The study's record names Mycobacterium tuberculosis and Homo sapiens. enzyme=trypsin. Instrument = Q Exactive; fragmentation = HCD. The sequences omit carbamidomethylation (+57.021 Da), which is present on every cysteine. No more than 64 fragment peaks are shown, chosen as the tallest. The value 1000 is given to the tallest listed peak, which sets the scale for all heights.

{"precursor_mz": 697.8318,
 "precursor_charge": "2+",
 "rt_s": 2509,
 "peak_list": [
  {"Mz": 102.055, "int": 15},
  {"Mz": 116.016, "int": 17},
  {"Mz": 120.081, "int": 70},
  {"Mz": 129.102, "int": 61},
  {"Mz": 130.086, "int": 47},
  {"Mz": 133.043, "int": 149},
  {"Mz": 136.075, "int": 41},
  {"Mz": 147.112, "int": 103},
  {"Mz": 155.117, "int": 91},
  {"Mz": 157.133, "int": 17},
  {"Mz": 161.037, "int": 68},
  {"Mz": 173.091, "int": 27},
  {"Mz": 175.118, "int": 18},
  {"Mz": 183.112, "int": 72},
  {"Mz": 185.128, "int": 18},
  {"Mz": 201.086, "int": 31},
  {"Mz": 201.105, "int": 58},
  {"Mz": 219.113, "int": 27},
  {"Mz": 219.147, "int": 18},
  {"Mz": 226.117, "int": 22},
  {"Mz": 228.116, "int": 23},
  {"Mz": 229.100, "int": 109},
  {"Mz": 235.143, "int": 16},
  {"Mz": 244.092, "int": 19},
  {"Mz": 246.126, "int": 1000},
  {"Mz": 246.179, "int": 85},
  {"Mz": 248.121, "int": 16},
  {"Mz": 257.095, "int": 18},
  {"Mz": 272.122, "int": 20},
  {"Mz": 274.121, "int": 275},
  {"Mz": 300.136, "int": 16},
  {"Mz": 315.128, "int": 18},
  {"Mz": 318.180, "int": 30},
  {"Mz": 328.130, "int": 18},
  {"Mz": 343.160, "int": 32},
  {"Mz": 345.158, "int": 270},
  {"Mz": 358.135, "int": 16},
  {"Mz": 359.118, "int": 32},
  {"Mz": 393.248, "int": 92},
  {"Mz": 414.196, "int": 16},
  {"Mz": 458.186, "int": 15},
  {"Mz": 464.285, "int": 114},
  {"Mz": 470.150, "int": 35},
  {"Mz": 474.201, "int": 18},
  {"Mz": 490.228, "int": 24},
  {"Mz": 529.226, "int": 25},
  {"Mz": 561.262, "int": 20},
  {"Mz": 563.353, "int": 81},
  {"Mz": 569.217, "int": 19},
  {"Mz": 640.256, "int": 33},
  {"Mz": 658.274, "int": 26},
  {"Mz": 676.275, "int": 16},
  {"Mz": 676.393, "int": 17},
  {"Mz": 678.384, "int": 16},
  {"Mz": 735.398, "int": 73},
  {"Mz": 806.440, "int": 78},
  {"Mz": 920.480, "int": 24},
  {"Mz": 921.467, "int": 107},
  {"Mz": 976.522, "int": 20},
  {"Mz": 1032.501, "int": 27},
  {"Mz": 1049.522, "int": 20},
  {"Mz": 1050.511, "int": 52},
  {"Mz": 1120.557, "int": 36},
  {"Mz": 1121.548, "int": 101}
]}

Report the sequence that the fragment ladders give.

With a charge of 2+, the precursor at m/z 697.8318 amounts to 1393.649 Da as a neutral molecule.

Beginning at water plus a proton (19.018), read the y ions from the C-terminus:
y1 147.112: +128.094 = K
y2 246.179: +99.067 = V
y3 393.248: +147.069 = F
y4 464.285: +71.037 = A
y5 563.353: +99.068 = V
y6 678.384: +115.031 = D
y7 735.398: +57.014 = G
y8 806.440: +71.042 = A
y9 921.467: +115.027 = perhaps D
y10 1050.511: +129.044 = E
y11 1121.548: +71.037 = A
Delta (MH+ - last y): 273.11 = tentatively C(+57.02) + L/I, or S + W, order unknown

The b ions, taken from the N-terminus, build up from a proton (1.007):
b2 274.121: +273.114 = tentatively C(+57.02) + L/I, or S + W, order unknown
b3 345.158: +71.037 = A
b4 474.201: +129.043 = E

Together the steps give [gap 273.114]AE[gap 115.027]AGDVAFVK, with each open stretch written as its mass.

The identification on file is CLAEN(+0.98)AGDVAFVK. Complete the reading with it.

The gap of 273.114 is C(+57.02)L, calculated 273.115.
The gap of 115.027 is N(+0.98), calculated 115.027.
Calculated mass 1393.655 Da; observed 1393.649 Da.

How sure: secure, 99%
Ion assignments:
- 246.126: a2
- 274.121: b2
- 345.158: b3
- 133.043: a1
- 464.285: y4
- 921.467: y9
- 147.112: y1
- 1121.548: y11
- 393.248: y3
- 246.179: y2
- 563.353: y5
- 806.440: y8
- 735.398: y7
- 120.081: immonium F
- 129.102: y1-H2O
- 1050.511: y10
- 130.086: y1-NH3
- 359.118: int(N(+0.98)AGD)
- 343.160: int(AGDV)
- 201.086: int(AE)
- 318.180: int(VAF)
- 1032.501: y10-H2O
- 173.091: int(AE-CO)
- 219.113: int(AF)
- 272.122: int(GDV)
- 244.092: int(N(+0.98)AG)
- 474.201: b4
- 185.128: int(LA)
- 157.133: int(LA-CO)
- 678.384: y6
- 102.055: immonium E